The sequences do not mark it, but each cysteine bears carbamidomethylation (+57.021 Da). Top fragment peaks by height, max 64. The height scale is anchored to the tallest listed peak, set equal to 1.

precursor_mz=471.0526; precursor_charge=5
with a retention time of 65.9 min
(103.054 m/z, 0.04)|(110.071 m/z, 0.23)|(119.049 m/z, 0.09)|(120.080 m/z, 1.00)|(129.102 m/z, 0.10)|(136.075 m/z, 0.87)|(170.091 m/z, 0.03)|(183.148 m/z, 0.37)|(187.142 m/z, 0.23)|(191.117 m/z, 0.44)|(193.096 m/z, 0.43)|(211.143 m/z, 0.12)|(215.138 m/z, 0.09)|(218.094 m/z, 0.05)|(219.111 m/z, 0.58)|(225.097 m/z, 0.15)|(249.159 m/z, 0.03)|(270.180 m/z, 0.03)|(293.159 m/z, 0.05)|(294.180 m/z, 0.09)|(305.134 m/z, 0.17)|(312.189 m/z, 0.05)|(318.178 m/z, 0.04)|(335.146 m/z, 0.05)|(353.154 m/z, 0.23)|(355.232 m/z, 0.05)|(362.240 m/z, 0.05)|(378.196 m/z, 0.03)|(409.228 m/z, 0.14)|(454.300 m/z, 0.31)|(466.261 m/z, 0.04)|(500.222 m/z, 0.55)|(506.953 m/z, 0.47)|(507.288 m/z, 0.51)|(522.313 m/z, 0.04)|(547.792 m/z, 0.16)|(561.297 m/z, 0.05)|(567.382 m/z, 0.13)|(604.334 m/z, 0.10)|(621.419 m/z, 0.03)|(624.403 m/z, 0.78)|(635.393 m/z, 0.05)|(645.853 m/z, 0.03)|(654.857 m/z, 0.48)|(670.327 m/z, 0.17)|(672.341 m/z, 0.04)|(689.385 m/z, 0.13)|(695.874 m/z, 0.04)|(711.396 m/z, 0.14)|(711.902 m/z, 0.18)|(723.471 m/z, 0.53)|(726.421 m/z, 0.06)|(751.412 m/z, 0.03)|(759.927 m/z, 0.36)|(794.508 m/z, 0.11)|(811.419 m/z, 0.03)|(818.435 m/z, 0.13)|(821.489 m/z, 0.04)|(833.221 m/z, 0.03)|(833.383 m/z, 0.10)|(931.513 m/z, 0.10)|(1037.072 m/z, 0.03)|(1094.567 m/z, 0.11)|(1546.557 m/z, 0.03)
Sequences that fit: {"HSQFIGYPITLYLEKEREK": "weak, 50%", "HSQFLGYPITLYLEKEREK": "weak, 50%"}
Peak annotations under the best match:
- immonium F, 120.080
- immonium Y, 136.075
- b4, 500.222
- y12+++ isotope, 507.288
- y10++, 654.857
- y12+++, 506.953
- internal PI-CO, 183.148
- y12++, 759.927
- b3, 353.154
- immonium H, 110.071
- internal IT-CO, 187.142
- y11++ isotope, 711.902
- b6, 670.327
- y8++, 547.792
- b2, 225.097
- y11++, 711.396
- y6, 818.435
- y5, 689.385
- internal PI, 211.143
- y8, 1094.567
- y9++, 604.334
- y1-H2O, 129.102
- y7, 931.513
- b7, 833.383
- internal IT, 215.138
- internal PIT-H2O, 294.180
- b3-H2O, 335.146
- internal PIT, 312.189
- y4, 561.297
- internal FIG, 318.178
- y7++, 466.261
- y10-H2O++, 645.853
- y12-NH3++, 751.412

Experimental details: In terms of species, the sample is from Homo sapiens. Digestion enzyme: trypsin. Fragmentation: HCD.